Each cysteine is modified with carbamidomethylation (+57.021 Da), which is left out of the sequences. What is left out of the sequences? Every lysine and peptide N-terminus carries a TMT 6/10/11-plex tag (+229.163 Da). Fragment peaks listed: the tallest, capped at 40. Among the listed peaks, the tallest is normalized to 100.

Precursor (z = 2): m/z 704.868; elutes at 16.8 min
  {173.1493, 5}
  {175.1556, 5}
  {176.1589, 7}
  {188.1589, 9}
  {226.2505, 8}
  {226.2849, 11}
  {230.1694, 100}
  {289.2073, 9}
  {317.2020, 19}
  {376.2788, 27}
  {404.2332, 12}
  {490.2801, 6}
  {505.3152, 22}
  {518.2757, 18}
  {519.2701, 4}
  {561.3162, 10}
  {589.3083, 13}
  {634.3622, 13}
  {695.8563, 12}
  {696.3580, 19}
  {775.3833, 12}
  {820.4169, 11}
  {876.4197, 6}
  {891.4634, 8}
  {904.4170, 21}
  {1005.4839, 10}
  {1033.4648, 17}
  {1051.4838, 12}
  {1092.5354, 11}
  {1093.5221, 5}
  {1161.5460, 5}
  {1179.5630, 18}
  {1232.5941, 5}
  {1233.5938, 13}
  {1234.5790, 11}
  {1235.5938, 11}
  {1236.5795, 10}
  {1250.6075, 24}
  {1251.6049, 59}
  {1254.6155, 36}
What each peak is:
- 376.2788: y1 +K
- 505.3152: y2 +E
- 634.3622: y3 +E
- 820.4169: y5 +DA
- 891.4634: y6 +A
- 1092.5354: y8 +SN
- 317.2020: b1 +S
- 404.2332: b2 +S
- 518.2757: b3 +N
- 589.3083: b4 +A
- 775.3833: b6 +DA
- 904.4170: b7 +E
- 1033.4648: b8 +E
- 289.2073: a1
- 490.2801: a3
- 561.3162: a4
- 876.4197: a7
- 695.8563: prec-H2O++
- 696.3580: prec-NH3++
- 230.1694: whole tag
Rank 1: SSNADAEEK
P(correct): 99%
Mods: only the fixed ones
Cleavages seen: 7 of 8
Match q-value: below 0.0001
Protein: Polyglutamine-binding protein 1 (PQBP1, O60828)
Organism: Homo sapiens
Precursor neutral mass: 1407.721 Da
Stretches of unproven order: D5-A6

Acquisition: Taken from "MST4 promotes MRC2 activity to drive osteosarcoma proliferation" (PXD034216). Sample source (organism): Homo sapiens. Protease for the digest: trypsin. Acquisition details: instrument Orbitrap Fusion, fragmentation HCD.